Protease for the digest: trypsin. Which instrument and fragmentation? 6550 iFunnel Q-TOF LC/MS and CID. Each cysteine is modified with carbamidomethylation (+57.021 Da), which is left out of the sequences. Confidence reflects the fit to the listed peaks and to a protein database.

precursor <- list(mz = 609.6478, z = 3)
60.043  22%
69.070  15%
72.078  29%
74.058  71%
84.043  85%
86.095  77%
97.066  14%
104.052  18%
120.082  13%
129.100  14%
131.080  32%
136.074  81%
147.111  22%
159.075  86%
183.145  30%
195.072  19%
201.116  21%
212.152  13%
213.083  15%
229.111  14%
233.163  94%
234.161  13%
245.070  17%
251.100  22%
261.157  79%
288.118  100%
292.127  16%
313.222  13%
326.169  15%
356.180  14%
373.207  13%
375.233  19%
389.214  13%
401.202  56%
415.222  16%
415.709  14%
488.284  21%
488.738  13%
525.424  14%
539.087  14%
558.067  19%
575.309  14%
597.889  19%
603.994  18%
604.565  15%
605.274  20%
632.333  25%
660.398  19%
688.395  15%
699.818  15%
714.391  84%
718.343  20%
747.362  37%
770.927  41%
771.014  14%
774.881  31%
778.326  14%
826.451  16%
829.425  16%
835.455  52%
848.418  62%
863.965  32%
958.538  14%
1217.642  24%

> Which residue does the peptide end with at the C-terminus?
Arginine [R].

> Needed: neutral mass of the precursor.
The calculation (m/z − 1.00728) × 3 returns 1825.922 Da.

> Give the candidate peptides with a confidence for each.
LFIGGISYQTDEQSLR (high)

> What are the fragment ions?
60.043 -> Imm-S, 74.058 -> Imm-T, 84.043 -> Imm-E-H2O, 86.095 -> Imm-L/I, 120.082 -> Imm-F, 136.074 -> Imm-Y, 233.163 -> a2, 261.157 -> b2, 375.233 -> y3, 415.709 -> y7-H2O²⁺, 488.284 -> b5, 488.738 -> y8²⁺, 605.274 -> y10-NH3²⁺, 632.333 -> y5, 688.395 -> b7, 718.343 -> y13-H2O²⁺, 747.362 -> y6, 774.881 -> y14-H2O²⁺, 848.418 -> y7
Another precursor seems to contribute: TGEIPIPYKPDIDIEK (3+), giving 147.111 -> y1, 159.075 -> b2, 288.118 -> b3, 401.202 -> b4, 829.425 -> y7, 1217.642 -> y10